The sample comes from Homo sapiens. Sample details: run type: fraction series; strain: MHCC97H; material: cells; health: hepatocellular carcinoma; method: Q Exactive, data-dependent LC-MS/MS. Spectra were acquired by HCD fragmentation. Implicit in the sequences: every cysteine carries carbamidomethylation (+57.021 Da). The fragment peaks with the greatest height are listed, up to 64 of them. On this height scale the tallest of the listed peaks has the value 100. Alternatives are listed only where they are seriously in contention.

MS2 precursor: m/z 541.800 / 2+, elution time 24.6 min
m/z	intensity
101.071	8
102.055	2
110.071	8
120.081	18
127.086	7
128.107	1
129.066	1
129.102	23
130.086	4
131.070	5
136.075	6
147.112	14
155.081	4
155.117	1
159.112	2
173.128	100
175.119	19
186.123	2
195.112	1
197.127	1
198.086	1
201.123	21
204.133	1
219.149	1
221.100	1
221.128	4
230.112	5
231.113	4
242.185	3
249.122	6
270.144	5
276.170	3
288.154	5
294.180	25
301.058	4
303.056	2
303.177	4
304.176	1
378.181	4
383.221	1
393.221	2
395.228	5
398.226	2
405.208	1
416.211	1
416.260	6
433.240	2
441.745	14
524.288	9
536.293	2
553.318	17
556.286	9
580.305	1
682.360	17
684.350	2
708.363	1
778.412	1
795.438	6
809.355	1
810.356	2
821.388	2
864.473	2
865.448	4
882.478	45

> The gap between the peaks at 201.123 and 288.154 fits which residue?
Measured gap 87.031 versus residue mass 87.032: a match to serine (S).

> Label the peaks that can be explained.
immonium Q 101.071, immonium E 102.055, immonium H 110.071, a2 173.128, y1 175.119, b2 201.123, b3-H2O 270.144, b3 288.154, y2 303.177, y6(2+) 398.226, y3 416.260, y7(2+) 441.745, y4-NH3 536.293, y4 553.318, y5 682.360, y6-NH3 778.412, y6 795.438, y7-H2O 864.473, y7-NH3 865.448, y7 882.478

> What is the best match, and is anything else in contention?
{"TVSLEHLQR": "high, 99%"}

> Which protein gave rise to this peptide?
CDK5 regulatory subunit-associated protein 2 (CDK5RAP2, Q96SN8), residues 1488 to 1496.

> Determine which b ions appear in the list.
b2 and b3.

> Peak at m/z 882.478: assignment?
The peak at m/z 882.478 is the ion y7, which here means the last 7 residues (SLEHLQR), charge 1+.

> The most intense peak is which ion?
Assignment for m/z 173.128: a2, i.e. the first 2 residues (TV), charge 1+, minus CO.